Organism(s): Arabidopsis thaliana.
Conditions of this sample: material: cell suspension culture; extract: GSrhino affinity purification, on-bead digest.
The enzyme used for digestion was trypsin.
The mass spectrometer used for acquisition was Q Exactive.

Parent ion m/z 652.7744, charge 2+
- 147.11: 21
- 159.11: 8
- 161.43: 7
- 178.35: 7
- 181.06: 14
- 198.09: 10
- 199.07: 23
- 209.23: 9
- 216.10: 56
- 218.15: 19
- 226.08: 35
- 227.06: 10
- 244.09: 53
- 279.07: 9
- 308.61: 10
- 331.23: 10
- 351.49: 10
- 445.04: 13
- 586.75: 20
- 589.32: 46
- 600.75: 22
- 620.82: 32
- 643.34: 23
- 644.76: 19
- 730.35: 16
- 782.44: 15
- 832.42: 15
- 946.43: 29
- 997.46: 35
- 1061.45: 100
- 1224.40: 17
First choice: NEDDTDM(ox)HLAK
Conf.: 0.98
Alternatives: none in contention
Intensity explained: 56%; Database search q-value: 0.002; Residues the ladder does not order: N1-E2, D4-T5, D6-H8
Peak assignments: 147.11 [y1], 218.15 [y2], 331.23 [y3], 730.35 [y6], 946.43 [y8], 1061.45 [y9], 244.09 [b2], 997.46 [y9-64], 586.75 [y10-18^2+], 226.08 [b2-18], 227.06 [b2-17], 216.10 [a2]